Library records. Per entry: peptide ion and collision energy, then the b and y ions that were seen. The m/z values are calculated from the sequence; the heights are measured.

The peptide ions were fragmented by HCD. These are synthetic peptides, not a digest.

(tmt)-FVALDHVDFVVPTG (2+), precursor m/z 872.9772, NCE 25
1471.815=11 [b11] 1372.746=4 [b10] 1273.678=1 [b9] 1126.609=2 [b8] 1011.582=2 [b7] 912.514=2 [b6]
835.461=1 [b13 2+] 775.455=3 [b5] 736.411=79 [b11 2+] 686.877=100 [b10 2+] 637.343=57 [b9 2+] 563.808=17 [b8 2+]
506.295=8 [b7 2+] 373.208=6 [y4] 274.140=33 [y3] 177.087=1 [y2]

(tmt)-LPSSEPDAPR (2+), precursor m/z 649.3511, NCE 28
1026.531=4 [b8] 743.414=12 [b5] 614.371=1 [b4] 555.289=21 [y5] 527.339=1 [b3] 478.228=3 [y9 2+]
343.254=90 [b1] 343.209=100 [y3] 272.172=6 [y2] 175.119=6 [y1]

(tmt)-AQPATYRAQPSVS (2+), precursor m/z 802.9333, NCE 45
1304.659=2 [y12] 1176.601=9 [y11] 1088.605=2 [b8] 1079.548=3 [y10] 907.463=3 [y8] 861.467=6 [b6]
744.400=4 [y7] 698.403=22 [b5] 657.362=2 [b10 2+] 608.835=2 [b9 2+] 597.356=24 [b4] 544.806=2 [b8 2+]
526.319=4 [b3] 517.262=2 [y5] 509.288=7 [b7 2+] 429.266=79 [b2] 389.203=13 [y4] 301.207=100 [b1]
292.150=2 [y3] 205.118=6 [y2]

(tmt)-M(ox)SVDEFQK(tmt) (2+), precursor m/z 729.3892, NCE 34
1081.573=43 [y7] 994.541=28 [y6] 954.444=7 [b6] 895.472=36 [y5] 807.376=10 [b5] 780.445=100 [y4]
678.333=41 [b4] 651.403=57 [y3] 563.306=14 [b3] 504.334=43 [y2] 464.238=16 [b2] 377.206=44 [b1]
376.276=94 [y1]

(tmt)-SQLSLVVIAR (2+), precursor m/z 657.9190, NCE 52
857.529=13 [b6] 758.461=36 [b5] 757.493=6 [y7] 670.461=3 [y6] 645.377=96 [b4] 558.345=50 [b3]
557.377=4 [y5] 458.309=6 [y4] 445.261=66 [b2] 359.240=4 [y3] 317.202=44 [b1] 246.156=15 [y2]
175.119=100 [y1]

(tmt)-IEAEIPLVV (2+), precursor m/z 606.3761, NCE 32
1094.666=1 [b8] 995.597=34 [b7] 882.513=4 [b6] 785.461=100 [b5] 672.377=47 [b4] 543.334=2 [b3]
472.297=1 [b2] 427.292=8 [y4] 343.254=1 [b1] 217.155=14 [y2] 118.086=1 [y1]

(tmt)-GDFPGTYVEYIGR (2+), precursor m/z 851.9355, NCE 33
1528.752=7 [b12] 1358.647=13 [b10] 1301.652=61 [y11] 1195.583=31 [b9] 1154.584=56 [y10] 1066.541=15 [b8]
1057.531=8 [y9] 967.472=27 [b7] 804.409=22 [b6] 736.399=5 [y6] 703.361=6 [b5] 549.287=36 [b3]
508.288=28 [y4] 402.219=100 [b2] 287.192=7 [b1] 232.140=6 [y2] 175.119=40 [y1]

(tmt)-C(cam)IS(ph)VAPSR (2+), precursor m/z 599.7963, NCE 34
840.389=18 [b5] 769.352=3 [b4] 529.309=59 [y5] 503.285=26 [b2] 430.241=42 [y4] 390.201=56 [b1]
359.204=100 [y3] 262.151=5 [y2] 175.119=71 [y1]

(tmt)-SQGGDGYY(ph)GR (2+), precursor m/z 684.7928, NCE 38
1194.467=11 [b9] 924.325=13 [y8] 894.415=24 [b7] 867.303=7 [y7] 731.352=24 [b6] 695.255=100 [y5]
674.331=71 [b5] 559.304=4 [b4] 502.282=9 [b3] 475.170=6 [y3] 445.261=16 [b2] 317.202=22 [b1]
232.140=11 [y2] 175.119=38 [y1]